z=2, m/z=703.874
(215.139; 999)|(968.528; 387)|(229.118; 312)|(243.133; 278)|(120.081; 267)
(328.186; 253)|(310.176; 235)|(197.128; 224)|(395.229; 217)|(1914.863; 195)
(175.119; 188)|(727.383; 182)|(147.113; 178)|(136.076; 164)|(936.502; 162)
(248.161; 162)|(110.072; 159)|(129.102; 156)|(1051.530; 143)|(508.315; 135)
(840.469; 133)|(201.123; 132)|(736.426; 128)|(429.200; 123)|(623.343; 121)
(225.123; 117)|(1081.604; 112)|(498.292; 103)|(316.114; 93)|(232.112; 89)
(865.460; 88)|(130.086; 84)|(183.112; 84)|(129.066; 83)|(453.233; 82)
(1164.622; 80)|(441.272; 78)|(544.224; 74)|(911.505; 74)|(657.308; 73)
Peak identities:
- 120.081: immonium F
- 129.102: y1-H2O
- 130.086: y1-NH3
- 147.113: y1
- 201.123: internal LD-CO
- 215.139: a2
- 225.123: b2-H2O
- 229.118: internal LD
- 243.133: b2
- 248.161: y2
- 316.114: internal DAE
- 395.229: y3
- 429.200: internal LDAE
- 453.233: b4-H2O
- 508.315: y4
- 623.343: y5
- 736.426: y6
- 865.460: y7
- 936.502: y8
- 1051.530: y9
- 1164.622: y10
What it could be:
* EILDAELDLFTK (prob. 0.99)
PTMs: none; Theoretical neutral mass: 1405.7341 Da; Intensity explained: 58%; Bond coverage: 10 of 11; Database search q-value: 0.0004; Measured neutral mass: 1405.733 Da; Residues whose order the peaks leave open: E1-I2

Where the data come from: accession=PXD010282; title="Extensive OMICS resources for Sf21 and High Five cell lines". Organisms in this study: Spodoptera frugiperda and Trichoplusia ni. Proteins were digested with trypsin. Fragment m/z values are singly charged equivalents where a charge could be assigned, and as recorded otherwise.